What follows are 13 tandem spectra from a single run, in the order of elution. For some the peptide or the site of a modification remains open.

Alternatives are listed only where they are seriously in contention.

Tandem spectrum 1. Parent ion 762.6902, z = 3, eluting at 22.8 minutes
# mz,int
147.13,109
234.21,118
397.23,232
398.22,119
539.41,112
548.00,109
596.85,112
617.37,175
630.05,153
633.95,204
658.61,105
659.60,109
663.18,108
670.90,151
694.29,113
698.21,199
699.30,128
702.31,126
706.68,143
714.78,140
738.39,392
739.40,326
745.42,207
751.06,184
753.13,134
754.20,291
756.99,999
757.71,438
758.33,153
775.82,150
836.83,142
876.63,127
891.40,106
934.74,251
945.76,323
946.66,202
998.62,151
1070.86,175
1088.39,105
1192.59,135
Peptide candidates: {"GSFKDKLDEGDNNKPEDYSK": "almost certain"}
Annotated peaks:
ion	m/z
y1	147.13
y2	234.21
y3	397.23
b10^2	539.41
y9^2	548.00
y11^2	633.95
b6	663.18
y12^2	698.21
y6	738.39
precursor-H2O^3	756.99
b7-H2O	758.33
y15^2	876.63
b8	891.40
b17^2	945.76
b19^2	1070.86
b11	1192.59

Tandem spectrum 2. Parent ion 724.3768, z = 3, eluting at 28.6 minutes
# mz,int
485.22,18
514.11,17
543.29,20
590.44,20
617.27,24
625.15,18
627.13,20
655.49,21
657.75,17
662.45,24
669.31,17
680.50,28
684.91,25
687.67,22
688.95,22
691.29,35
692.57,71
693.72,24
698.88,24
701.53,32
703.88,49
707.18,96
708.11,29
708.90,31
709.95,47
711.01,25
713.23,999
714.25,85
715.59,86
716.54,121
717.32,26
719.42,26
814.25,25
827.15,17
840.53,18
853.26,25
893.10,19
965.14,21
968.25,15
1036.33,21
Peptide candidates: no reliable match

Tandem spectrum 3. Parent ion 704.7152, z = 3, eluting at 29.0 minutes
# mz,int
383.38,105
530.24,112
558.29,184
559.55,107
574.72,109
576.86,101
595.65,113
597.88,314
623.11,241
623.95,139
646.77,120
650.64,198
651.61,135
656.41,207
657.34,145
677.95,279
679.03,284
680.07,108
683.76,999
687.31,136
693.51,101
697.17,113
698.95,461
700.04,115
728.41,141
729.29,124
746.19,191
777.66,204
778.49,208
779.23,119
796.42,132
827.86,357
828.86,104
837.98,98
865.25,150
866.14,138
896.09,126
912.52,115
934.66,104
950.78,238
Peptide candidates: {"YGTHVVVGVTM[Oxidation]GGKDVIHVK": "highly likely"}
Annotated peaks:
ion	m/z
y3	383.38
b5	558.29
y17^3	597.88
y12^2 or y19^3	650.64
y13^2	679.03
precursor-H2O^3	698.95
y14^2 or a7	728.41
y16^2	827.86
y17^2	896.09
b9	912.52

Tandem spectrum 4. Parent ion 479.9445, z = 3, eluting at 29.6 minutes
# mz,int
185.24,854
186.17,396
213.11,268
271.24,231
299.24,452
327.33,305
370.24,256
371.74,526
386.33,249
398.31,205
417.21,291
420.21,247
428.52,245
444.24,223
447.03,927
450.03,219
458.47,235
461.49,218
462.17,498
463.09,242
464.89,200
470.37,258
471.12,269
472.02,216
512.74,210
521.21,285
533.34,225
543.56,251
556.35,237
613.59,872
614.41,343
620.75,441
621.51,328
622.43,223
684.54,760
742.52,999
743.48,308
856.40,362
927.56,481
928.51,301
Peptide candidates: {"VINALANPIDGRGK": "highly likely"}
Annotated peaks:
ion	m/z
a2	185.24
b2	213.11
a3	299.24
b3	327.33
a4	370.24
y7^2	371.74
b4	398.31
y4	417.21
y13^3	447.03
y10^2	521.21
y11^2	556.35
y12^2	613.59
y7	742.52
y7 13C	743.48
y8	856.40
y9	927.56
y9 13C	928.51

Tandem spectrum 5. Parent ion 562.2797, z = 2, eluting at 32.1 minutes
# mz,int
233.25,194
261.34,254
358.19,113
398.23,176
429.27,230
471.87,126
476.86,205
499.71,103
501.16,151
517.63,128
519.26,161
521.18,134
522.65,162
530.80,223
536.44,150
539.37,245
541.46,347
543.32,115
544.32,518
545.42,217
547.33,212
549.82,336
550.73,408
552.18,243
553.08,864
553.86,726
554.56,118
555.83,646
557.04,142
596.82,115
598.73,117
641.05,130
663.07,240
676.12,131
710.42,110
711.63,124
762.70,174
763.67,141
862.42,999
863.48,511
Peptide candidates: unassigned

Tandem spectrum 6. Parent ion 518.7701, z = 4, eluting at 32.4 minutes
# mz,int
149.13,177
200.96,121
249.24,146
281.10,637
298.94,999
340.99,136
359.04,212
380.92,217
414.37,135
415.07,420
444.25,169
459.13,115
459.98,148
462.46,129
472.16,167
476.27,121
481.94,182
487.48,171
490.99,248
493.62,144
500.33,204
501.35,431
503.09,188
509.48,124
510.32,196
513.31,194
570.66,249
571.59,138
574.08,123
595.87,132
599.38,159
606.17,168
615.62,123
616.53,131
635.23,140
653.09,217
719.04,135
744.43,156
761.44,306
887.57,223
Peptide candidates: {"EGVKYGAGIGPGVYDIHSPR": "more likely than not"}
Annotated peaks:
ion	m/z
y3	359.04
b4	414.37
y7^2	444.25
y10^2	570.66
y11^2	599.38
b8-H2O	744.43
y7	887.57

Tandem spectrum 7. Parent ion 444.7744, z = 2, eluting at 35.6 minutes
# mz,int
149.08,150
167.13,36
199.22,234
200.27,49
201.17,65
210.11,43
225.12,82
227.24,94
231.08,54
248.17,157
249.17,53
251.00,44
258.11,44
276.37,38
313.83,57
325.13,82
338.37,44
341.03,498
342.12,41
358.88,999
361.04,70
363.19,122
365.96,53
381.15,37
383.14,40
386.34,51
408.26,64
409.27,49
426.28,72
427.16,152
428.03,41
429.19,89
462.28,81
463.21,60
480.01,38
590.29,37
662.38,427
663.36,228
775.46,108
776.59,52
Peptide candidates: {"LLSLVDTK": "highly likely"}
Annotated peaks:
ion	m/z
a2	199.22
b2	227.24
y2-NH3	231.08
y2	248.17
y3	363.19
b4	427.16
b4 13C	428.03
y4	462.28
y6	662.38
y6 13C	663.36
y7	775.46
y7 13C	776.59

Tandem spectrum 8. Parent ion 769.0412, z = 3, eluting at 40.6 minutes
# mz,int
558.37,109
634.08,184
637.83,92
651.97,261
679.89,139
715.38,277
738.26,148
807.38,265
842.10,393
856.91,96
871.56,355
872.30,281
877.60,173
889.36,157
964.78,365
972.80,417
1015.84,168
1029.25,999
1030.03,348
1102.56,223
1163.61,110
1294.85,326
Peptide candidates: not identified

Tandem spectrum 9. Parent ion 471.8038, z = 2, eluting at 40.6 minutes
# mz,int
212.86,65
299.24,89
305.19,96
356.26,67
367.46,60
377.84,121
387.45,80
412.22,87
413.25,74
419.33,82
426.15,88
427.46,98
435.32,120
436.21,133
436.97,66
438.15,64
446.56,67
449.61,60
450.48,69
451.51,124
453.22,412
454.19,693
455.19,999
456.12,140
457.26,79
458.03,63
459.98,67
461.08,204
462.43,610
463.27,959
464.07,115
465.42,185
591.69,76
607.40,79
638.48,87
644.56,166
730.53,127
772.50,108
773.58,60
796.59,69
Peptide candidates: {"GLQLILGTK": "about even"}
Annotated peaks:
ion	m/z
b3	299.24
y3	305.19
b4	412.22
precursor-H2O^2	463.27
b6	638.48
y6	644.56
y7	772.50
y7 13C	773.58
b8	796.59

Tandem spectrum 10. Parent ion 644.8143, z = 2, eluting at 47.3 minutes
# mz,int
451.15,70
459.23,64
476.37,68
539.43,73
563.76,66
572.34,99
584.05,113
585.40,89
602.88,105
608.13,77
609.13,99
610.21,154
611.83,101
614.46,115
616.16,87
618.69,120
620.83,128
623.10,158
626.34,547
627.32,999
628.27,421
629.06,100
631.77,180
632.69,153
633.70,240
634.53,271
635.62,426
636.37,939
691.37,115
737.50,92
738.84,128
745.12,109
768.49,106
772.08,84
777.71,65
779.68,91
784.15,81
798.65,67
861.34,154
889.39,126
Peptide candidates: unknown

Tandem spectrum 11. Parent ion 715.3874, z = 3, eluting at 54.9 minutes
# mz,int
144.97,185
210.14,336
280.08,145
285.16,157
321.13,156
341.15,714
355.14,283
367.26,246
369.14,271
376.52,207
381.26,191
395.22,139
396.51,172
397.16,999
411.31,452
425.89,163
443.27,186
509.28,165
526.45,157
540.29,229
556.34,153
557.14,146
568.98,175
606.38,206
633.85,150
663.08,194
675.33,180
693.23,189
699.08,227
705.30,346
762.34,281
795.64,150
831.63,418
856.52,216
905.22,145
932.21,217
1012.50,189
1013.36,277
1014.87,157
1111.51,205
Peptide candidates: {"GQVPTPVLQIVSYGSEISNR": "more likely than not"}
Annotated peaks:
ion	m/z
y2^2	144.97
b3	285.16
y10^2	556.34
y6	705.30
y7	762.34
y15^2	831.63
y9	1012.50
y10	1111.51

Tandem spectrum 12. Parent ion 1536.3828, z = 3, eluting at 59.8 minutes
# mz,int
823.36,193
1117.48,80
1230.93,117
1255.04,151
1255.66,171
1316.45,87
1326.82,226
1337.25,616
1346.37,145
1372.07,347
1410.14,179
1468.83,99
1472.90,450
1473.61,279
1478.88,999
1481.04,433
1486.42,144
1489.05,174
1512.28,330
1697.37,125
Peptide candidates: no peptide assigned

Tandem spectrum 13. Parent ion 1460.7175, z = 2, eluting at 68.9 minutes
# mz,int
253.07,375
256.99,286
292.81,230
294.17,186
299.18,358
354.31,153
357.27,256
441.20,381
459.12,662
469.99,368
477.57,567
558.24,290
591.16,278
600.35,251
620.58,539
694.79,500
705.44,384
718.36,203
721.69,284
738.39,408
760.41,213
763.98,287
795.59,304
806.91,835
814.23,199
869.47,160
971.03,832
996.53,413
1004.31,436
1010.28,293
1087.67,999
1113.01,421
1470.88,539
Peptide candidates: unidentified

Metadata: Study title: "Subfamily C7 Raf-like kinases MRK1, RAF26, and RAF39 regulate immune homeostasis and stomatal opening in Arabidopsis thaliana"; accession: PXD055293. Sample origin: Arabidopsis thaliana. Recorded for this sample: extract: anti-GFP immunoprecipitation. Digest: trypsin. The experiment used Orbitrap Fusion as its mass spectrometer. Fragments were measured at unit resolution, so match them within 0.5 m/z.